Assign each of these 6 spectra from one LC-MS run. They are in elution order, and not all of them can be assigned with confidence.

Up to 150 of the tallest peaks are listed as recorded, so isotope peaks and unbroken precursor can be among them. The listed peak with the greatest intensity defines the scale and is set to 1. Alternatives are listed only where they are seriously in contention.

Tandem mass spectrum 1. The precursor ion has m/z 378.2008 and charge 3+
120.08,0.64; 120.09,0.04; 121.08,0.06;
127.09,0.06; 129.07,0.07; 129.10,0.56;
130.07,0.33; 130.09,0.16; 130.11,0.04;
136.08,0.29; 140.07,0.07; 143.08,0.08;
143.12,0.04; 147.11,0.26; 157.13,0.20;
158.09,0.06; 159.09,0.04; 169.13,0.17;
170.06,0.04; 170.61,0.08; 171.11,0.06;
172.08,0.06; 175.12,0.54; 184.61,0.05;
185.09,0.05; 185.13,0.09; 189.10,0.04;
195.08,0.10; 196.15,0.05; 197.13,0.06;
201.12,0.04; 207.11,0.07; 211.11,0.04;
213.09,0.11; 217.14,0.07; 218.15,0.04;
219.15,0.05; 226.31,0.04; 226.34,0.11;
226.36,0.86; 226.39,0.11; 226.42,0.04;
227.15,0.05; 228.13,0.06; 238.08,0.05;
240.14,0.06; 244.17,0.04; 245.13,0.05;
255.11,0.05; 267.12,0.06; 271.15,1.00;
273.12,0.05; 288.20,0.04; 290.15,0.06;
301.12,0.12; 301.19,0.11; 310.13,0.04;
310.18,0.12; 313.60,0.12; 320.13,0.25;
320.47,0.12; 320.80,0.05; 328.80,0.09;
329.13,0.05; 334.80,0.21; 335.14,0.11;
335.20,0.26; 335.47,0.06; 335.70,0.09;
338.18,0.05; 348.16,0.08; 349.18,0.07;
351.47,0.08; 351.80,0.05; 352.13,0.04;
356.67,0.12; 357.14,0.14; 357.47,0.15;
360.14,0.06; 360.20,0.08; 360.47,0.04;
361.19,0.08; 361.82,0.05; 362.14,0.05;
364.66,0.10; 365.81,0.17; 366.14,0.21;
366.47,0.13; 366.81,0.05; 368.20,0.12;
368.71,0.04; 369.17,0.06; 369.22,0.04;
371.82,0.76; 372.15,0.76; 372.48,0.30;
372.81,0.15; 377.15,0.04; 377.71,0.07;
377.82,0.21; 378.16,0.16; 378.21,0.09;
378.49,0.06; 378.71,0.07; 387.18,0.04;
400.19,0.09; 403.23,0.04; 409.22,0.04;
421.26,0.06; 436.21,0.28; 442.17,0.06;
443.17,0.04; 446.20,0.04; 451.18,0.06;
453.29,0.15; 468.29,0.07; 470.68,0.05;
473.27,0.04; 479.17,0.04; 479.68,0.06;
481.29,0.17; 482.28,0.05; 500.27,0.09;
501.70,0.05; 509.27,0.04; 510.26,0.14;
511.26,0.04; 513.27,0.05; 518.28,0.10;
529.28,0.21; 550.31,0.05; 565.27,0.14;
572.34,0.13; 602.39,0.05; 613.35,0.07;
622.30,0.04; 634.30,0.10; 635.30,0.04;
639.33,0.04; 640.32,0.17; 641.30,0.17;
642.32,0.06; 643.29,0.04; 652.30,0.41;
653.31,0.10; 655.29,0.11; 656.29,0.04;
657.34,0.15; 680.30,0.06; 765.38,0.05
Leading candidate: RGGPISFS[Dehydrated]SSR
Assignment confidence: tentative
Alternative assignments: RGGPIS[Dehydrated]FSSSR [doubtful]
Annotation, taking the likeliest candidate: 175.12 is y1, 349.18 is y3, 565.27 is y5, 652.30 is y6, 271.15 is b3, 368.20 is b4, 184.61 is b4^2+, 481.29 is b5, 158.09 is y1-NH3, 400.19 is y4-H2O, 634.30 is y6-H2O, 550.31 is b6-H2O, 453.29 is a5, 120.08 is immonium F, 121.08 is immonium F isotope, 635.30 is y6-H2O isotope, 653.31 is y6 isotope

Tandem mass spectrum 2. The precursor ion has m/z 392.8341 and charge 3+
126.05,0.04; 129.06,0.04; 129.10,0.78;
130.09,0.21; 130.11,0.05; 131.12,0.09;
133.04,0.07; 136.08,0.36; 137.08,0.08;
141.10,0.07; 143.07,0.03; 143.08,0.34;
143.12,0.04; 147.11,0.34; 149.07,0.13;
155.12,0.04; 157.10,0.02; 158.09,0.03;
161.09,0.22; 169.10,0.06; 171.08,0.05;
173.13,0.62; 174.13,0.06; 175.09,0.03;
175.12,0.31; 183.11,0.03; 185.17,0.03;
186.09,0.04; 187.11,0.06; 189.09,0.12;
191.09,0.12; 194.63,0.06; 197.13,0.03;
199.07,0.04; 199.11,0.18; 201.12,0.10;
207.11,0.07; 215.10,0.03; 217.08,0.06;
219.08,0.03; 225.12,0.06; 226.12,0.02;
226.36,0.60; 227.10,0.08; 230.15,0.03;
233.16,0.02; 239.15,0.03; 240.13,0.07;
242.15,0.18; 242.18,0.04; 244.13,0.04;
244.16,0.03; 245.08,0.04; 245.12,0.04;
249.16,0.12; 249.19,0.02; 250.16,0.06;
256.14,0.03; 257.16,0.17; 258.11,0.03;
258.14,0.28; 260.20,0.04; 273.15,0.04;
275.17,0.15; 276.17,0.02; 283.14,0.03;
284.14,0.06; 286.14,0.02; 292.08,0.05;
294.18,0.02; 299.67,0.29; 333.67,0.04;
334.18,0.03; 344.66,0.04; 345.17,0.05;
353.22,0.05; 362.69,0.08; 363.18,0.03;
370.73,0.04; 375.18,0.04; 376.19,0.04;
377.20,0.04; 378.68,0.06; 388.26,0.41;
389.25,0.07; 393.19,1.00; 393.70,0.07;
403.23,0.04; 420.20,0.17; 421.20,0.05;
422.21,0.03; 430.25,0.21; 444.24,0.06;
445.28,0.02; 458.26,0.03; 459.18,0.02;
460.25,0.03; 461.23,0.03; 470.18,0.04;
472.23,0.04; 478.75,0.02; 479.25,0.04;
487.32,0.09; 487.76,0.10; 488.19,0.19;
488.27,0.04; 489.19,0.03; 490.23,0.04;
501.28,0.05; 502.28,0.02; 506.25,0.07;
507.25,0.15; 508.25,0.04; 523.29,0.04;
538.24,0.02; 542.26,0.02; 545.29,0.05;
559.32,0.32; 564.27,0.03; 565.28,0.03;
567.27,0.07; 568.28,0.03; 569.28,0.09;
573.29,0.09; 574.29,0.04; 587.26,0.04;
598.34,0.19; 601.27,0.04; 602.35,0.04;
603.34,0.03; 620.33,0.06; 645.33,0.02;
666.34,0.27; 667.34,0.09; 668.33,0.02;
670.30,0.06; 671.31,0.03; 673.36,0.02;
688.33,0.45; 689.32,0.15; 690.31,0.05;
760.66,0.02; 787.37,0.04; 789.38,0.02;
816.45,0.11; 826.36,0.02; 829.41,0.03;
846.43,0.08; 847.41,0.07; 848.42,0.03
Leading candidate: SMMC[Carbamidomethyl]PPGMHK selected as M+1
Assignment confidence: leaning
Annotation: 147.11 is y1, 472.23 is y4, 569.28 is y5, 666.34 is y6, 333.67 is y6^2+, 826.36 is y7, 219.08 is b2, 129.10 is y1-H2O, 130.09 is y1-NH3, 191.09 is a2, 133.04 is immonium C(cam), 130.11 is y1-H2O isotope, 667.34 is y6 isotope

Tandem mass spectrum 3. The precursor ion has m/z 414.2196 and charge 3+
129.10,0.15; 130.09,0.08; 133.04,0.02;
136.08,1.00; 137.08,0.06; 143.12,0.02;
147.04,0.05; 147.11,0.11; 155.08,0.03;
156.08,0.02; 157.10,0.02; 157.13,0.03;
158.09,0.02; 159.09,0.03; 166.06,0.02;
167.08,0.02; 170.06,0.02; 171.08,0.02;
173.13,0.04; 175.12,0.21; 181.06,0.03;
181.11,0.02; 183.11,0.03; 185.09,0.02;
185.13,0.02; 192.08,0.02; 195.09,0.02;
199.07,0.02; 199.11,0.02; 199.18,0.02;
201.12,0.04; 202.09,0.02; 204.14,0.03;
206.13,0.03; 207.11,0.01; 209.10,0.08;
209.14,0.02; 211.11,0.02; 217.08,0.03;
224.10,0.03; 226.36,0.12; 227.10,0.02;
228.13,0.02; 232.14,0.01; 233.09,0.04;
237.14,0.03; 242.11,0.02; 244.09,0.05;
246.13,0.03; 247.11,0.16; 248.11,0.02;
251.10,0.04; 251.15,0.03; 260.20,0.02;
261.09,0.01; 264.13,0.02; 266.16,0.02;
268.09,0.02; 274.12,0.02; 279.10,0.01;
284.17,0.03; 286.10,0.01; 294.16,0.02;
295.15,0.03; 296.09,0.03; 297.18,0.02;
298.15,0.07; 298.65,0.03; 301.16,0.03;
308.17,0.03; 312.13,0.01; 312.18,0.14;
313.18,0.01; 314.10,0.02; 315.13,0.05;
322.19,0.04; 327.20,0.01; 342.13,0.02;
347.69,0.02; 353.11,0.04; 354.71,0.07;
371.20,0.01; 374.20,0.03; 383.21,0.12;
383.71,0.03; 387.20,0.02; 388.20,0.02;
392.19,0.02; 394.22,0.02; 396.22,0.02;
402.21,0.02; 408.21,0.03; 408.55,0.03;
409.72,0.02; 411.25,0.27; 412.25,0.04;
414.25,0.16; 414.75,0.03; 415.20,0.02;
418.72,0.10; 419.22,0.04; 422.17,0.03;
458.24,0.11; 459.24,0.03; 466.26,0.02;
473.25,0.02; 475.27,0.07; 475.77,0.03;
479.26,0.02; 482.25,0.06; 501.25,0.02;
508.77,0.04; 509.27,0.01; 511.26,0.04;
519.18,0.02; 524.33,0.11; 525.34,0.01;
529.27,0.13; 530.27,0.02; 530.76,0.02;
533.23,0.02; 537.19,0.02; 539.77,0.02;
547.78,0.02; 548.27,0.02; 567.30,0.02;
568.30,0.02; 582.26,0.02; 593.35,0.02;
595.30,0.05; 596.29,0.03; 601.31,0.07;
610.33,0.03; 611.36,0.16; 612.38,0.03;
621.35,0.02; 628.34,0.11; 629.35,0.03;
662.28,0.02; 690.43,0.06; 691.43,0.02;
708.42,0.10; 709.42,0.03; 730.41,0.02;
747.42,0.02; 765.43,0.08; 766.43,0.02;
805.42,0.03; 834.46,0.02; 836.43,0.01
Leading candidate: QYLAHVASSHK
Assignment confidence: confident
Annotation: 147.11 is y1, 284.17 is y2, 371.20 is y3, 458.24 is y4, 529.27 is y5, 628.34 is y6, 836.43 is y8, 418.72 is y8^2+, 475.27 is y9^2+, 547.78 is b10^2+, 129.10 is y1-H2O, 130.09 is y1-NH3, 266.16 is y2-H2O, 511.26 is y5-H2O, 610.33 is y6-H2O, 374.20 is y7-H2O^2+, 409.72 is y8-H2O^2+, 466.26 is y9-H2O^2+, 274.12 is b2-H2O, 387.20 is b3-H2O, 595.30 is b5-H2O, 596.29 is b5-NH3, 298.15 is b5-H2O^2+, 347.69 is b6-H2O^2+, 264.13 is a2, 408.21 is precursor-H2O^3+, 308.17 is internal AHV, 312.13 is internal SSH, 322.19 is internal LAH, 136.08 is immonium Y, 137.08 is immonium Y isotope, 298.65 is b5-H2O^2+ isotope, 408.55 is precursor-H2O^3+ isotope, 419.22 is y8^2+ isotope, 475.77 is y9^2+ isotope, 530.27 is y5 isotope, 548.27 is b10^2+ isotope, 629.35 is y6 isotope

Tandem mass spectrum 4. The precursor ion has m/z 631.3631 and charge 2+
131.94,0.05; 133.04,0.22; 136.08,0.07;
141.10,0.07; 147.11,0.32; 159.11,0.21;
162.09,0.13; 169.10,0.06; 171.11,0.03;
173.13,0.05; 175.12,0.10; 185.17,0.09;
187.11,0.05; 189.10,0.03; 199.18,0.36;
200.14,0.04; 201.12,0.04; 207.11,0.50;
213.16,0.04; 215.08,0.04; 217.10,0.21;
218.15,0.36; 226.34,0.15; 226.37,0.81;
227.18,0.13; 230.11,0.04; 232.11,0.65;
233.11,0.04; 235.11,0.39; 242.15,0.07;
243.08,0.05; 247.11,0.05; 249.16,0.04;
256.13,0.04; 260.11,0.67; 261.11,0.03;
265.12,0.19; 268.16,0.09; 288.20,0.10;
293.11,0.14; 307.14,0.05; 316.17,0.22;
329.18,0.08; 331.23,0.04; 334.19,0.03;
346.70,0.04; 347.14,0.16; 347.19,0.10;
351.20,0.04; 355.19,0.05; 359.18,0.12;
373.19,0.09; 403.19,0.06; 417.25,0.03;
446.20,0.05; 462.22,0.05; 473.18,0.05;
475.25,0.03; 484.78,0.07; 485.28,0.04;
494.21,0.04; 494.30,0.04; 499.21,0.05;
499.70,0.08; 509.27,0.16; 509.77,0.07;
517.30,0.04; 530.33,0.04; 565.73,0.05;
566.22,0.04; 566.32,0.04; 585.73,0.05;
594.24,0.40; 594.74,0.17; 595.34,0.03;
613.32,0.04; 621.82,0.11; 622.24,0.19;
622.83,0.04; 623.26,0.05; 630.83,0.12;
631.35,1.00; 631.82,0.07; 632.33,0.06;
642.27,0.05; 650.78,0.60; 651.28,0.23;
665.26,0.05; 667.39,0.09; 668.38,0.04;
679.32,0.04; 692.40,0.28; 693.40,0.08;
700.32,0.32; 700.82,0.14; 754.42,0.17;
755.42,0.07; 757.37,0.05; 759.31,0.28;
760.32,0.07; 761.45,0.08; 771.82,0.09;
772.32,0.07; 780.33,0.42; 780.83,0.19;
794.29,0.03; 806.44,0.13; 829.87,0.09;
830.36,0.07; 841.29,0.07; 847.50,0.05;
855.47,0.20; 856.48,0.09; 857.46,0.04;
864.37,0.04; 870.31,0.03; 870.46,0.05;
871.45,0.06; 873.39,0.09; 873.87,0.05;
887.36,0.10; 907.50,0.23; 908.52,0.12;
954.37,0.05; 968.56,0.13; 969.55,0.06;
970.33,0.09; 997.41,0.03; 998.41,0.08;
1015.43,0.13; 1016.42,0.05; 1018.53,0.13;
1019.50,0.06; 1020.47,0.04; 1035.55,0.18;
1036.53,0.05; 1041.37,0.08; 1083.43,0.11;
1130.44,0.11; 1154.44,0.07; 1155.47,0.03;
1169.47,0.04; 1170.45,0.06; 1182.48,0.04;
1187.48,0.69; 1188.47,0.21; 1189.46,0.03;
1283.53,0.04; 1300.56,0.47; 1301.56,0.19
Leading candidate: LLQTNPTYLAK
Assignment confidence: fairly confident
Annotation: 147.11 is y1, 218.15 is y2, 331.23 is y3, 494.30 is y4, 595.34 is y5, 692.40 is y6, 346.70 is y6^2+, 806.44 is y7, 1035.55 is y9, 227.18 is b2, 200.14 is y2-H2O, 201.12 is y2-NH3, 1018.53 is y9-NH3, 509.27 is y9-H2O^2+, 509.77 is y9-NH3^2+, 199.18 is a2, 136.08 is immonium Y, 693.40 is y6 isotope

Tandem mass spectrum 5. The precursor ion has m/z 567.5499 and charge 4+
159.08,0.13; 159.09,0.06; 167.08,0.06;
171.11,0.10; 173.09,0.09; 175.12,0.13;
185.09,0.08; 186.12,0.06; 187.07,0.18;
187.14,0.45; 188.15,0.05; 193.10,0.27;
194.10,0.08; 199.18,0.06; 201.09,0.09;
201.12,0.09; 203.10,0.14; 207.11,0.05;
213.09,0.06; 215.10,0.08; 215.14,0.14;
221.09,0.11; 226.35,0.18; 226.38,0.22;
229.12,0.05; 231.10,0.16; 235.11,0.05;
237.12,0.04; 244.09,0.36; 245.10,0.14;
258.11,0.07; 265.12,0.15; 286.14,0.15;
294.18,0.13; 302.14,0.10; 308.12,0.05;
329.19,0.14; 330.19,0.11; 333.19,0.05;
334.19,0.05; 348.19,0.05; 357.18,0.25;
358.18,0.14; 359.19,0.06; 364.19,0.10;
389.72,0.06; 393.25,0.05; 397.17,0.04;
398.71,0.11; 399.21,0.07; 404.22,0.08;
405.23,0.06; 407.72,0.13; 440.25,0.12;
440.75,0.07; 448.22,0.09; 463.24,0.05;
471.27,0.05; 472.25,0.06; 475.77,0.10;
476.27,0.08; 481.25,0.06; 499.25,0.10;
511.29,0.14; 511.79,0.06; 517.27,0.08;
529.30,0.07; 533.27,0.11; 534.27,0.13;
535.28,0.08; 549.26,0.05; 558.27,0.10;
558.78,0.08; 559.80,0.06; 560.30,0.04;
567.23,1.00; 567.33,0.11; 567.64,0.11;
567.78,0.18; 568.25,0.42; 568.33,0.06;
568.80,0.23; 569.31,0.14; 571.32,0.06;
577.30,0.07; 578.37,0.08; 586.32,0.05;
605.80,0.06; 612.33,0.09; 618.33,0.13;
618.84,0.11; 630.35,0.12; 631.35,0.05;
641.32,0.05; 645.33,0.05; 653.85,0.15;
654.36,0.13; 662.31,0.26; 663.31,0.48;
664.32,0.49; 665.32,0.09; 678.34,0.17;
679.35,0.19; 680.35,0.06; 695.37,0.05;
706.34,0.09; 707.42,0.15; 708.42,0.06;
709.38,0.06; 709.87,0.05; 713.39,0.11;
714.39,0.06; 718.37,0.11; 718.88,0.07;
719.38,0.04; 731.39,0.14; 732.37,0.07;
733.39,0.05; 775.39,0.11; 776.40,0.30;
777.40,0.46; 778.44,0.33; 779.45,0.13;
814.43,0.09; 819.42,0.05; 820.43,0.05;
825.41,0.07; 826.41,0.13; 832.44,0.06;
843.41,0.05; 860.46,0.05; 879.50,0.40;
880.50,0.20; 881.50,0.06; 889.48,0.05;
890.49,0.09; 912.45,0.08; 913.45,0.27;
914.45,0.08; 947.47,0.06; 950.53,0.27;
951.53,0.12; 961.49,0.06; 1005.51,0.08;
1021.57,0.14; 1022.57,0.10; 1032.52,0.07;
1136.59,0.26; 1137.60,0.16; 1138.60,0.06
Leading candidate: TLKGETTTEAVDAATAEK[Carbamidomethyl]VFK
Assignment confidence: fairly confident
Annotation: 294.18 is y2, 393.25 is y3, 578.37 is y4, 778.44 is y6, 389.72 is y6^2+, 879.50 is y7, 440.25 is y7^2+, 950.53 is y8, 475.77 is y8^2+, 1021.57 is y9, 511.29 is y9^2+, 1136.59 is y10, 618.33 is y11^2+, 653.85 is y12^2+, 718.37 is y13^2+, 819.42 is y15^2+, 215.14 is b2, 529.30 is b5, 630.35 is b6, 731.39 is b7, 832.44 is b8, 961.49 is b9, 481.25 is b9^2+, 1032.52 is b10, 559.80 is y10-H2O^2+, 709.38 is y13-H2O^2+, 709.87 is y13-NH3^2+, 612.33 is b6-H2O, 713.39 is b7-H2O, 814.43 is b8-H2O, 407.72 is b8-H2O^2+, 187.14 is a2, 258.11 is internal DAA, 286.14 is internal AVD, 302.14 is internal TEA, 357.18 is internal AVDA, 188.15 is a2 isotope, 476.27 is y8^2+ isotope, 511.79 is y9^2+ isotope, 560.30 is y10-H2O^2+ isotope, 618.84 is y11^2+ isotope, 631.35 is b6 isotope, 654.36 is y12^2+ isotope, 714.39 is b7-H2O isotope, 779.45 is y6 isotope, 880.50 is y7 isotope, 881.50 is y7 2nd isotope, 951.53 is y8 isotope, 1022.57 is y9 isotope, 1137.60 is y10 isotope, 1138.60 is y10 2nd isotope

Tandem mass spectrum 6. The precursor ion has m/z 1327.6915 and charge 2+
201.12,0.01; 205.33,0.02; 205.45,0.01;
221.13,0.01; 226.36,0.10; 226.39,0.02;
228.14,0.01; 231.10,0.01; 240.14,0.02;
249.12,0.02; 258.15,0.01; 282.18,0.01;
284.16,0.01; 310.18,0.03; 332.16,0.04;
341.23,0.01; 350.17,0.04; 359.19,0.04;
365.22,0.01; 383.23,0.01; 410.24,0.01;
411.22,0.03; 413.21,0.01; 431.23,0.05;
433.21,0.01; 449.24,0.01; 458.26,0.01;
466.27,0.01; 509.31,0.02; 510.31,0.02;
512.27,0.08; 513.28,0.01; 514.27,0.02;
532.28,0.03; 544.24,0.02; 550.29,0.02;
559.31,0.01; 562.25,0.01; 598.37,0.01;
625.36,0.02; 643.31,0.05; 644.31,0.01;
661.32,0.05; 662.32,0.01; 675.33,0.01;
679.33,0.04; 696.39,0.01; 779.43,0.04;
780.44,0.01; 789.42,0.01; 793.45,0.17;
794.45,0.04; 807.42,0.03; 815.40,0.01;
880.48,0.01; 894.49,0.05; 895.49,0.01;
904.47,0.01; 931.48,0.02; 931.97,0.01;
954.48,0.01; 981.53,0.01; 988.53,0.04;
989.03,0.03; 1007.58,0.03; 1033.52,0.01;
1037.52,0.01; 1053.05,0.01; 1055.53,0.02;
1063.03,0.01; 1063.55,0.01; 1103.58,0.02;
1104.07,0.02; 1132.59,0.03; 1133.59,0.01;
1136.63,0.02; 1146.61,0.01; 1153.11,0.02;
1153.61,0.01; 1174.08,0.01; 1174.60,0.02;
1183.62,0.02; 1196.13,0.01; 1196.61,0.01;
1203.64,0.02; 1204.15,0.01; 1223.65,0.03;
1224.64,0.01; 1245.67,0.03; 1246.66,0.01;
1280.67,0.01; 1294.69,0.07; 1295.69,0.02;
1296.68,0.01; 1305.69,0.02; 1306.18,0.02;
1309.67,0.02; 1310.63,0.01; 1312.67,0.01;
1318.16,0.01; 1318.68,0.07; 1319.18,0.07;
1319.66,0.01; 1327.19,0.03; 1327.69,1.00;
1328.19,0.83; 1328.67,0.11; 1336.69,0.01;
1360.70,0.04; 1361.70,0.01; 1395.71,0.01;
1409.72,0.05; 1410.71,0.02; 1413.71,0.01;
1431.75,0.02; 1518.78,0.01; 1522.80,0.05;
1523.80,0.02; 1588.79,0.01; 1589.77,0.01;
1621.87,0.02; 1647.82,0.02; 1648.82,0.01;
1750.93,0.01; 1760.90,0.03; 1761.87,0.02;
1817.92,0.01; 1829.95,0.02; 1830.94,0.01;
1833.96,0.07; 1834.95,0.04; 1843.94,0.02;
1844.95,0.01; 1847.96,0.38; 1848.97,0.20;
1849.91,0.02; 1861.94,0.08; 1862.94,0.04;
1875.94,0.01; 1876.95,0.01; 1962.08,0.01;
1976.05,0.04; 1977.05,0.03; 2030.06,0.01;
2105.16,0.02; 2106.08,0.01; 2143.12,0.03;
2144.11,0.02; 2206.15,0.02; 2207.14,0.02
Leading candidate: no confident match

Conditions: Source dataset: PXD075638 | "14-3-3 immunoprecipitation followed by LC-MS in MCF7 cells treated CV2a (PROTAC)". Origin (species): Homo sapiens. The sample: strain: MCF7; material: cells; extract: pan-14-3-3 immunoprecipitation. The protease here was trypsin. For these measurements the instrument was Orbitrap Exploris 480 and fragmentation was done by HCD.